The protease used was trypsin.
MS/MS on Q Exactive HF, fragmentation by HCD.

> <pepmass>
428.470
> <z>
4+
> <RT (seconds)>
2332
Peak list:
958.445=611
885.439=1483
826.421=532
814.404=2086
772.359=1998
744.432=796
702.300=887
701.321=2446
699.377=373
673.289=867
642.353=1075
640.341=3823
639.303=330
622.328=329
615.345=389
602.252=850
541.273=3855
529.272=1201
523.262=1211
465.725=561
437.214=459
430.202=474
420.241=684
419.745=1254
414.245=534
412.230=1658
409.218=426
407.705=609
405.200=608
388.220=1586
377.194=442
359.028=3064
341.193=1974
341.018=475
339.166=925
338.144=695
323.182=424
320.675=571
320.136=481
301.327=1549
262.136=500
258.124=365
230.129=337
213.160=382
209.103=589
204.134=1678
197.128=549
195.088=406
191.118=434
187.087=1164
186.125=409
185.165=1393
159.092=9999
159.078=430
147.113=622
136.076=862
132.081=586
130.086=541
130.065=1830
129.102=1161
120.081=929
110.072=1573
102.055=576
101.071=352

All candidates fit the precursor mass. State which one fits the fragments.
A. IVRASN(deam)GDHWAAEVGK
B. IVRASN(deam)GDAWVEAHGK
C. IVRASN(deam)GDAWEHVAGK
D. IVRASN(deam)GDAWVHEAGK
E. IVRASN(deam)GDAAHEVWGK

Option: B; peptide: IVRASN(deam)GDAWVEAHGK.

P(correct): 95%
Annotated peaks:
- 147.113: y1
- 204.134: y2
- 341.193: y3
- 412.230: y4
- 541.273: y5
- 640.341: y6
- 320.675: y6^2+
- 826.421: y7
- 213.160: b2
- 642.353: b6
- 699.377: b7
- 814.404: b8
- 407.705: b8^2+
- 885.439: b9
- 129.102: y1-H2O
- 130.086: y1-NH3
- 186.125: y2-H2O
- 323.182: y3-H2O
- 523.262: y5-H2O
- 262.136: y5-H2O^2+
- 622.328: y6-H2O
- 405.200: y7-NH3^2+
- 185.165: a2
- 159.078: internal-AS
- 195.088: internal-HG
- 209.103: internal-AH
- 230.129: internal-AW-CO
- 258.124: internal-AW
- 320.136: internal-EAH-H2O
- 338.144: internal-EAH
- 414.245: internal-VRAS
- 430.202: internal-RASN(deam)
- 437.214: internal-VEAH
- 102.055: immonium E
- 110.072: immonium H
- 159.092: immonium W